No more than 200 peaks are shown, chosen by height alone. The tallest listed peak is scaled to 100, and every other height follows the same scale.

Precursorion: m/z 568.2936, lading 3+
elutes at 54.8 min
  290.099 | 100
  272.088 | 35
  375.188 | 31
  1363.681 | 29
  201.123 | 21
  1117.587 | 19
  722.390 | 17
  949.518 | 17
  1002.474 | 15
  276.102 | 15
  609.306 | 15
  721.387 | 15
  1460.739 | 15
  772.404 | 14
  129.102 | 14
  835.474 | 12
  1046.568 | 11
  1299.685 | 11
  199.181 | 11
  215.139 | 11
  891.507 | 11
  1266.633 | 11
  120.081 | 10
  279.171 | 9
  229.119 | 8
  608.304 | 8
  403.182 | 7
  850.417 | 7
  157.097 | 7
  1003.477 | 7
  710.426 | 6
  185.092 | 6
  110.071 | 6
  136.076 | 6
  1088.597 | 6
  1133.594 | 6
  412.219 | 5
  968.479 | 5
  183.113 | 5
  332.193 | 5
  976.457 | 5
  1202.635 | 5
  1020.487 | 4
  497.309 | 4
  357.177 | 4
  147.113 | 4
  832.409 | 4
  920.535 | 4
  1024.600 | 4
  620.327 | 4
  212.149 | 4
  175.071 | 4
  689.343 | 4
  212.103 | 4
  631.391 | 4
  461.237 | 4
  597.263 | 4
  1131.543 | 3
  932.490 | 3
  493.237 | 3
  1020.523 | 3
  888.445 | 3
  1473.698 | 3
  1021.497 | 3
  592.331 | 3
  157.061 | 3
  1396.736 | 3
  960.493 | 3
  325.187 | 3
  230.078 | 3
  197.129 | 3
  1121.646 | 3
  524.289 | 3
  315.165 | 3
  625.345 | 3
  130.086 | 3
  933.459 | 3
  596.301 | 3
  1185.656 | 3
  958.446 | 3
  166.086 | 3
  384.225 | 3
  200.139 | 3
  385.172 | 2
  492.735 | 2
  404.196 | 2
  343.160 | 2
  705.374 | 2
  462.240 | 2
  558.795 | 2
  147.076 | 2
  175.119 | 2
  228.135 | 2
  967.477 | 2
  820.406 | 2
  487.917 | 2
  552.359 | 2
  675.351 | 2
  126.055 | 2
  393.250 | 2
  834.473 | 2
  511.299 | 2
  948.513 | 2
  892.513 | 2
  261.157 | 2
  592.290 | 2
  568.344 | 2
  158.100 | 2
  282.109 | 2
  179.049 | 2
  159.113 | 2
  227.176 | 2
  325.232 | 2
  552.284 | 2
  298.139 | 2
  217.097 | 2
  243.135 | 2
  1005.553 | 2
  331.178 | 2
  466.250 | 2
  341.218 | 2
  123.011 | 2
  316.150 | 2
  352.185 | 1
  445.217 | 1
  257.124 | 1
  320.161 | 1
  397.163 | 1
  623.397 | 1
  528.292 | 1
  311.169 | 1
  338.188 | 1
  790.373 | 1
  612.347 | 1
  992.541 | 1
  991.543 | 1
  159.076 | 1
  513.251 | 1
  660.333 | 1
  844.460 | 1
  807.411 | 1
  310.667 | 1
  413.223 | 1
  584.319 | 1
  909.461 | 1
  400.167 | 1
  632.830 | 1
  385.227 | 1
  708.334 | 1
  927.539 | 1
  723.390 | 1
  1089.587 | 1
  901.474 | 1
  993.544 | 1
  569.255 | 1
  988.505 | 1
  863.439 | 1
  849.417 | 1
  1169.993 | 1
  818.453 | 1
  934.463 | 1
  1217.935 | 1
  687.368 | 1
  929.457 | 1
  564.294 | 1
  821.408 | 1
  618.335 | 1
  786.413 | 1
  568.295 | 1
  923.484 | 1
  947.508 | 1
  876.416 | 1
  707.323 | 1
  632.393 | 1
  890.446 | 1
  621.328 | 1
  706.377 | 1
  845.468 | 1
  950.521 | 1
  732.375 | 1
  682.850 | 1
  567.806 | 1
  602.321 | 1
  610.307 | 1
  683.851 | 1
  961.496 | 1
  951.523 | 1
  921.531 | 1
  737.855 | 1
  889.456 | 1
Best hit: ELPPPM[Oxidation]LHPGTLKPC[Carbamidomethyl]
Confidence: very strong, 98%
Formula: C76H123N19O21S2 | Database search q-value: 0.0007 | Precursor neutral mass: 1701.859 Da | Peptide ends: one end was not made by the enzyme | Order not shown by the fragments: E1-L2, P5-L7, T11-L12
Fragment annotation: 110.071 [imm H], 179.049 [y1], 215.139 [a2], 243.135 [b2], 276.102 [y2], 404.196 [y3], 568.295 [precursor^3], 618.335 [y5], 675.351 [y6], 772.404 [y7], 909.461 [y8], 1202.635 [y11-CH4SO], 1266.633 [y11], 1299.685 [b12], 1363.681 [y12], 1396.736 [y13-CH4SO], 1460.739 [y13]

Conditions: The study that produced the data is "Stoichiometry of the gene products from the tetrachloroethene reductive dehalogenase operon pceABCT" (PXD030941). Digest: trypsin. Instrument: Orbitrap Exploris 480.